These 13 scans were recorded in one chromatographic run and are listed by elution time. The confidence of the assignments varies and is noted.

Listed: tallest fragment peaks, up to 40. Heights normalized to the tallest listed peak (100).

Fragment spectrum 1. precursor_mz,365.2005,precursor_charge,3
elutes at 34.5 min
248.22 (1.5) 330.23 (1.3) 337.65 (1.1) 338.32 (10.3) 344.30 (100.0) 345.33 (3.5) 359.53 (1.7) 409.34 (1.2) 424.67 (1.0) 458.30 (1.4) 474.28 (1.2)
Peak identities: -
Sequences that fit:
1. (+229.16)-DITASMAR 45%
Measured neutral mass: 1092.580 Da

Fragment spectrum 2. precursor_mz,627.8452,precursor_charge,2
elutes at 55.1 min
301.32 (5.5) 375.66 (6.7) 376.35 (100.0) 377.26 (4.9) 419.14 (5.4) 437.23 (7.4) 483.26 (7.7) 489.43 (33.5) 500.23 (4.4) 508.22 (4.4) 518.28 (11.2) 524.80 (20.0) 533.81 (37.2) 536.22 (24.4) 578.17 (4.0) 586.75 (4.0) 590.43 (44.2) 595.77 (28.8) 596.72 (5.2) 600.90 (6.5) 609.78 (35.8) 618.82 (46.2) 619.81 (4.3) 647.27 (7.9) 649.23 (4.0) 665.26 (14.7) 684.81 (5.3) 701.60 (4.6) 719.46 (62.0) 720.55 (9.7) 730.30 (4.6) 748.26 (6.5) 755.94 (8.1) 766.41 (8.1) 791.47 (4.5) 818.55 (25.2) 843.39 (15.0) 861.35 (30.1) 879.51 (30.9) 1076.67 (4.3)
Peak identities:
- y1, 376.35
- y1 M+1, 377.26
- b4-H2O, 419.14
- b4, 437.23
- y6++, 483.26
- y2, 489.43
- a5, 508.22
- b5-H2O, 518.28
- y7-H2O++, 524.80
- y7++, 533.81
- b5, 536.22
- y3, 590.43
- prec-H2O++, 618.82
- b6-H2O, 647.27
- b6, 665.26
- y4-H2O, 701.60
- y4, 719.46
- y4 M+1, 720.55
- b7, 766.41
- y5, 818.55
- b8-H2O, 861.35
- b8, 879.51
Sequences that fit:
1. TSTM(+15.99)VETLK(+229.16) 99%
Precursor error: +1.5 ppm; Measured neutral mass: 1253.676 Da

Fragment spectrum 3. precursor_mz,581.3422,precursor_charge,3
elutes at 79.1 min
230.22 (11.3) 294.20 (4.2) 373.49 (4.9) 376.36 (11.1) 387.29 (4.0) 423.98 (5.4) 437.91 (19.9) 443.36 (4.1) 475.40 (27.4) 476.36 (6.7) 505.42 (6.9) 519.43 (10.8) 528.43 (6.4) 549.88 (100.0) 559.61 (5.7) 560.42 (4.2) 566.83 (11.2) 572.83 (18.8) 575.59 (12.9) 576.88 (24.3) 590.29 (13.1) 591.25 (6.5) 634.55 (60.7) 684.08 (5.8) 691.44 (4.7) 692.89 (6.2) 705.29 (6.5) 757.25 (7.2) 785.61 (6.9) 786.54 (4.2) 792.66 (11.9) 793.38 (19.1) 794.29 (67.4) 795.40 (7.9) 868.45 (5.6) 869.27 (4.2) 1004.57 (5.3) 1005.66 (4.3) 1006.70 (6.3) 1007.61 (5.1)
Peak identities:
- b1++, 294.20
- y1, 376.36
- b2++, 387.29
- b3++, 437.91
- y2, 475.40
- y2 M+1, 476.36
- b4++, 519.43
- prec-H2O+++, 575.59
- b5++, 576.88
- y3, 590.29
- y3 M+1, 591.25
- b6++, 634.55
- b7++, 684.08
- y4, 705.29
- y5, 868.45
Sequences that fit:
1. (+229.16)-K(+229.16)WTYDDVK(+229.16) 99%
Precursor error: +1.6 ppm; Measured neutral mass: 1741.005 Da

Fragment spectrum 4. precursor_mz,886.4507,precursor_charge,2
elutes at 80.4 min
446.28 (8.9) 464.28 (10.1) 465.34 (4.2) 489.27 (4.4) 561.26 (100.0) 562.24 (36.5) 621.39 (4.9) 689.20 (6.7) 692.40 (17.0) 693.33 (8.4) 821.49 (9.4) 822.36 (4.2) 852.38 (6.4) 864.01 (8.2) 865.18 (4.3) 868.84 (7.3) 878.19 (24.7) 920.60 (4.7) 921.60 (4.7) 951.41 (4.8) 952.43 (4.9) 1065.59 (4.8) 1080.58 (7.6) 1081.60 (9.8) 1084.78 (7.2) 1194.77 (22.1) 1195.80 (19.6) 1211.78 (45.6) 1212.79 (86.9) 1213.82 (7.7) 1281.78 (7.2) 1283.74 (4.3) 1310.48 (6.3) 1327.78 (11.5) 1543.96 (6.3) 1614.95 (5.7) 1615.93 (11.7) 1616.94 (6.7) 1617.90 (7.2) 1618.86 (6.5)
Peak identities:
- b2, 446.28
- b3, 561.26
- b3 M+1, 562.24
- y3, 621.39
- y4, 692.40
- y4 M+1, 693.33
- y5, 821.49
- y5 M+1, 822.36
- b5, 852.38
- prec-NH3++, 878.19
- y6, 920.60
- b6, 951.41
- y7-H2O, 1065.59
- b7, 1080.58
- y8-NH3, 1194.77
- y8-NH3 M+1, 1195.80
- y8, 1211.78
Sequences that fit:
1. (+229.16)-SEN(+0.98)QYVEAMNK(+229.16) 95%
Precursor error: +0.3 ppm; Measured neutral mass: 1770.887 Da

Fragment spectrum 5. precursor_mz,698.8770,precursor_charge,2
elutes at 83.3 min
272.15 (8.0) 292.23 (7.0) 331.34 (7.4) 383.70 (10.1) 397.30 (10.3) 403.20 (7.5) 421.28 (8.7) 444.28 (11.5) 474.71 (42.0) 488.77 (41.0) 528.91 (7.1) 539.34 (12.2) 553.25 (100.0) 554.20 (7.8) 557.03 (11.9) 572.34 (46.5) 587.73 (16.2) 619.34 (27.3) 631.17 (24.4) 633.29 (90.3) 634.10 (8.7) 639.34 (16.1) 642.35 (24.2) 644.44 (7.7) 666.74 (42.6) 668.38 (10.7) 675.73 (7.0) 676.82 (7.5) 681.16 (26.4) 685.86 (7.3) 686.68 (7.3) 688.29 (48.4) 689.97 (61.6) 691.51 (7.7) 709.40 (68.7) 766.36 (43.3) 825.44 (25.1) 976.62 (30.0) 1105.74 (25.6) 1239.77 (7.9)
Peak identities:
- y2, 292.23
- b1, 331.34
- b5++, 383.70
- y3-H2O, 403.20
- y3, 421.28
- b2, 444.28
- b7++, 488.77
- b8++, 553.25
- b3, 572.34
- y5, 631.17
- b9++, 633.29
- y6, 688.29
- prec-H2O++, 689.97
- b4-H2O, 691.51
- b4, 709.40
- b5, 766.36
- y7, 825.44
- b7, 976.62
- b8, 1105.74
Sequences that fit:
1. (+229.16)-TIQHGPIEC(+57.02)L 99%
Precursor error: +0.8 ppm; Measured neutral mass: 1395.739 Da

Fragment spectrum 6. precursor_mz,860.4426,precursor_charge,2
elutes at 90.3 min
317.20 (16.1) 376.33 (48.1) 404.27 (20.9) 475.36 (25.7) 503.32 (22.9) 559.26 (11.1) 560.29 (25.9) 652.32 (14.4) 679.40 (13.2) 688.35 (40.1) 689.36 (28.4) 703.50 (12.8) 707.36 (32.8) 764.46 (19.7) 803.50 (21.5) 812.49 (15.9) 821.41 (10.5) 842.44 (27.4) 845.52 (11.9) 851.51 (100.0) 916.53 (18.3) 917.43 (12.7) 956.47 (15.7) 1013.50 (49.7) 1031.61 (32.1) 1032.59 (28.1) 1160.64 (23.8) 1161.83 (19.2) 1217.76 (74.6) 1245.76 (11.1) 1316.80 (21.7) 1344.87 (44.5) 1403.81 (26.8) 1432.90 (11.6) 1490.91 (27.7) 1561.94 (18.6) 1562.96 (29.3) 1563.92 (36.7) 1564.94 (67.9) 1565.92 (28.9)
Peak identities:
- b1, 317.20
- y1 or a2, 376.33
- b2, 404.27
- a3, 475.36
- b3, 503.32
- b4, 560.29
- y3, 652.32
- a5, 679.40
- b5, 707.36
- b6, 764.46
- b7-H2O, 803.50
- y4, 812.49
- b7, 821.41
- prec-H2O++, 851.51
- y6, 956.47
- y7, 1013.50
- y8, 1160.64
- y8 M+1, 1161.83
- y9, 1217.76
- y10, 1316.80
- b11, 1344.87
- y11, 1403.81
Sequences that fit:
1. (+229.16)-SSVGFGGSC(+57.02)FQ(+0.98)K(+229.16) 98%
Precursor error: +0.2 ppm; Measured neutral mass: 1718.871 Da

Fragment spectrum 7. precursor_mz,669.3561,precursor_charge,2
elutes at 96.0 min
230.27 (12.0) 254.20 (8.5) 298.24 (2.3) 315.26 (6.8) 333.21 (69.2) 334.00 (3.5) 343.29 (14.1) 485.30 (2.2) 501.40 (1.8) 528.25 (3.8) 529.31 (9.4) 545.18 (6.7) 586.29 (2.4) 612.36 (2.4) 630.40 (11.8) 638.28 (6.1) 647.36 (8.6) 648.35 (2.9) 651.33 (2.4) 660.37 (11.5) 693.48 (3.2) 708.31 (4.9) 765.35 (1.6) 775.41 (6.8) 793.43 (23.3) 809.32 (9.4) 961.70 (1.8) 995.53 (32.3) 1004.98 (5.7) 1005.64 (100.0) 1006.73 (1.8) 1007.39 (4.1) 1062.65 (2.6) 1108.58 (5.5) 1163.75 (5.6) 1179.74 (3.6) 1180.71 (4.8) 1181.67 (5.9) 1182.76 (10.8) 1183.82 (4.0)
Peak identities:
- y3, 333.21
- b1, 343.29
- a2, 501.40
- y5-NH3, 528.25
- b2, 529.31
- y5, 545.18
- b3-H2O, 612.36
- b3, 630.40
- prec-H2O++, 660.37
- y6, 708.31
- b4-H2O, 775.41
- b4, 793.43
- y7, 809.32
- y8, 995.53
- b6, 1005.64
- b6 M+1, 1006.73
- b7, 1062.65
- b8, 1163.75
Sequences that fit:
1. (+229.16)-LWTYPN(+0.98)GTR 98%
Precursor error: -0.1 ppm; Measured neutral mass: 1336.698 Da

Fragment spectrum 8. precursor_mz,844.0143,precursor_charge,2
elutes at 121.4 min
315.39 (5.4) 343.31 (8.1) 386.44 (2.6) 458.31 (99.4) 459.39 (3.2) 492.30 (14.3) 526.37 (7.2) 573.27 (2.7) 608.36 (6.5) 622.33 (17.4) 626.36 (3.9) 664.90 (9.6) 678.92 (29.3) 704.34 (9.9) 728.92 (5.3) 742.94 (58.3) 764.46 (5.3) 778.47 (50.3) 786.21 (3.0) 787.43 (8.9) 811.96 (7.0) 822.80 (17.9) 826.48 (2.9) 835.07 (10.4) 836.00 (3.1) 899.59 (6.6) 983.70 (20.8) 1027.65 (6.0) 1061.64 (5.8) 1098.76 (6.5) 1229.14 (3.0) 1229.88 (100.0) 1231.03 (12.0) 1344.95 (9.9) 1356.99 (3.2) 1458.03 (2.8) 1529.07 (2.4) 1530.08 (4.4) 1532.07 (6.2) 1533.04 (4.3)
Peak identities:
- a1, 315.39
- b1, 343.31
- b2, 458.31
- b2 M+1, 459.39
- b5++, 492.30
- b4-H2O, 608.36
- b7++, 622.33
- b4, 626.36
- b8++, 678.92
- y6, 704.34
- b9++, 742.94
- b10++, 778.47
- prec-H2O++, 835.07
- b5, 983.70
- y7, 1061.64
- y9, 1229.88
- y9 M+1, 1231.03
- y10, 1344.95
- b8, 1356.99
Sequences that fit:
1. (+229.16)-LDPAK(+229.16)PYIQAL 99%
Precursor error: +1.1 ppm; Measured neutral mass: 1686.014 Da

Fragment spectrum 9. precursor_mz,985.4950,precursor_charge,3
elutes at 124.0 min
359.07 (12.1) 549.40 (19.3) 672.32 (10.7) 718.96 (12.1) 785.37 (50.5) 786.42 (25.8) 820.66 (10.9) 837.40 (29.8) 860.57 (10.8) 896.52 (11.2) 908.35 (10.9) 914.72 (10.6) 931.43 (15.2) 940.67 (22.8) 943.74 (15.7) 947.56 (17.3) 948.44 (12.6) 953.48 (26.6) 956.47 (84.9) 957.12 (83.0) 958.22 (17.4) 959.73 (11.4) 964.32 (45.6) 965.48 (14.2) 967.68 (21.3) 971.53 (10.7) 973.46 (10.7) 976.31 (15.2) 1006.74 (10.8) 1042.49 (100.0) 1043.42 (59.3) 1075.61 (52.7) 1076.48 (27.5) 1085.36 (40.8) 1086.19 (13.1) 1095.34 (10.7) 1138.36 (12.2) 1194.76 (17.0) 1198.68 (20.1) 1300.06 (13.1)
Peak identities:
- y4, 549.40
- b4, 672.32
- b5, 785.37
- b5 M+1, 786.42
- y7, 820.66
- y18++, 908.35
- y19-H2O++, 947.56
- y19++, 956.47
- b7, 1042.49
- b7 M+1, 1043.42
- y10, 1075.61
- y10 M+1, 1076.48
- y21++, 1085.36
Sequences that fit:
1. (+229.16)-VEVDLPC(+57.02)PPPTDGSGQPASGTLTLC(+57.02)R with an M+1 precursor 90%
Measured neutral mass: 2953.463 Da (M+1 peak)

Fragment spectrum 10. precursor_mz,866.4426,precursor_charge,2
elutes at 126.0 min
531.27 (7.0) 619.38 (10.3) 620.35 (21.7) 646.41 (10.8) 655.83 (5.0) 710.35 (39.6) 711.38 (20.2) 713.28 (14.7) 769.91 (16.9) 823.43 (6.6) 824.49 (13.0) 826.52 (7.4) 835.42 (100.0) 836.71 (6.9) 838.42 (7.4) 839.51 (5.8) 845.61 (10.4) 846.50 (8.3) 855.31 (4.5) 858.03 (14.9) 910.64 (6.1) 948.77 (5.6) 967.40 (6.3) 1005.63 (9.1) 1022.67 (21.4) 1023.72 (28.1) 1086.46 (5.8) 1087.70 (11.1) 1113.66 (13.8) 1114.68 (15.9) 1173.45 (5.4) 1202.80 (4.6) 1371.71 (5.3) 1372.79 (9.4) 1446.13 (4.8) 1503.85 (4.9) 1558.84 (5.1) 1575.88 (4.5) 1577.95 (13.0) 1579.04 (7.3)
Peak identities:
- y5, 619.38
- b4, 710.35
- b4 M+1, 711.38
- y7, 823.43
- b5, 838.42
- y9-NH3, 1005.63
- y9, 1022.67
- b8, 1113.66
- y12, 1371.71
Sequences that fit:
1. (+229.16)-MSFDQAGFPAYLR 70%
Measured neutral mass: 1730.871 Da

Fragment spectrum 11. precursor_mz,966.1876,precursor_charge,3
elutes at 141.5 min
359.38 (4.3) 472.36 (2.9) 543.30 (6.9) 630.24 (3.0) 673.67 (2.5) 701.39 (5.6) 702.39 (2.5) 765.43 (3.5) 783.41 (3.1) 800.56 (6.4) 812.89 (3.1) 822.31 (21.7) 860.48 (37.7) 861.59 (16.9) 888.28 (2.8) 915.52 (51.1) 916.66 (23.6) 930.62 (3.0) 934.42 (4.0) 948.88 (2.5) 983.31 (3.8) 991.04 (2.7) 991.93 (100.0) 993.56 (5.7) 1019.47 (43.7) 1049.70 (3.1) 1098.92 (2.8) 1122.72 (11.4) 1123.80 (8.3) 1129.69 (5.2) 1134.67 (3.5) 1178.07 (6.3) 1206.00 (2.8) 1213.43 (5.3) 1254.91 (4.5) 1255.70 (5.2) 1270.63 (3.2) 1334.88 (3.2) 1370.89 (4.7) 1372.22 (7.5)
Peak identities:
- b2, 472.36
- b3, 543.30
- b4, 630.24
- b5, 701.39
- b5 M+1, 702.39
- y11++, 765.43
- b6, 800.56
- y12++, 822.31
- y5, 860.48
- y5 M+1, 861.59
- b7, 915.52
- b7 M+1, 916.66
- y15++, 991.93
- b17++, 1019.47
- y17++, 1098.92
- y8, 1129.69
- y20++, 1213.43
- b10, 1254.91
Sequences that fit:
1. (+229.16)-ELASAVDPIEIPFRPGN(+0.98)SSFYK(+229.16) 95%
Precursor error: -0.5 ppm; Measured neutral mass: 2895.541 Da

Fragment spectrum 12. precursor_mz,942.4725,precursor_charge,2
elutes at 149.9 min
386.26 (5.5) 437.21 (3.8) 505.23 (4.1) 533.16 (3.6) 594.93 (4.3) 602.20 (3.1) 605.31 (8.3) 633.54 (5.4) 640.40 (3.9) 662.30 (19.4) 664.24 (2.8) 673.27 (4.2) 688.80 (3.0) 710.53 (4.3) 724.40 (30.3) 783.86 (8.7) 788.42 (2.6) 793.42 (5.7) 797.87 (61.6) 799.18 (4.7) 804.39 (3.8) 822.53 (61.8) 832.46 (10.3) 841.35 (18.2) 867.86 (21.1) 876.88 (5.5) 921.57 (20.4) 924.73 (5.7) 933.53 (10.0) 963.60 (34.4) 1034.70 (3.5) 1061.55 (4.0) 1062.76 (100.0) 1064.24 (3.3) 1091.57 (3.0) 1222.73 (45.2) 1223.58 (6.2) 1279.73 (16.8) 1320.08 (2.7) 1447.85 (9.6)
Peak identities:
- y4, 437.21
- y6, 605.31
- b3, 633.54
- y7, 662.30
- b4, 793.42
- y8-H2O, 804.39
- y8, 822.53
- b5-H2O, 832.46
- y9, 921.57
- prec-H2O++, 933.53
- b6, 963.60
- b7, 1062.76
- y11, 1091.57
- b8, 1222.73
- b8 M+1, 1223.58
- b9, 1279.73
- b11, 1447.85
Sequences that fit:
1. (+229.16)-FQQC(+57.02)GLVC(+57.02)GPAFSAL 99%
Precursor error: +1.7 ppm; Measured neutral mass: 1882.930 Da

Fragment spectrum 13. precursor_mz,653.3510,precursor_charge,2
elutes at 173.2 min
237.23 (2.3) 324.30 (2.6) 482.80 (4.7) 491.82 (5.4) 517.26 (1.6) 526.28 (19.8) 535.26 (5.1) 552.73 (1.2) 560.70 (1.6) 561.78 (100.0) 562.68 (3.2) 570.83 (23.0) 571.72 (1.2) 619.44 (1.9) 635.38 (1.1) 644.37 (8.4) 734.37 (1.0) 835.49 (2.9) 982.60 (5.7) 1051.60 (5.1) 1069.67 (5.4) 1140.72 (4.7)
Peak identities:
- y2, 237.23
- y3, 324.30
- b3, 619.44
- prec-H2O++, 644.37
- b5, 835.49
- b6, 982.60
- b7-H2O, 1051.60
- b7, 1069.67
- b8, 1140.72
Sequences that fit:
1. (+229.16)-LLYDTFSAF 90%
Precursor error: +1.5 ppm; Measured neutral mass: 1304.687 Da

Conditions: The sample was prepared from Paratrimastix pyriformis. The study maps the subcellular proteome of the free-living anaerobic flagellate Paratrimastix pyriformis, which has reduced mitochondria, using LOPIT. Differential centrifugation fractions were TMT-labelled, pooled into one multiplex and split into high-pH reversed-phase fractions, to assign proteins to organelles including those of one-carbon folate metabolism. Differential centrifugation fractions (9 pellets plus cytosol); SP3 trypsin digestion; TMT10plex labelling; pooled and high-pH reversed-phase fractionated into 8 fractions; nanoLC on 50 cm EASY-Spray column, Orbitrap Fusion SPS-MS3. Recorded for this sample: material: cells; tmt channels: differential centrifugation subcellular fractions (LOPIT). Enzymatic digestion was performed using trypsin. MS/MS on Orbitrap Fusion, fragmentation by CID. Low-resolution MS/MS; allow 0.5 m/z on fragment masses.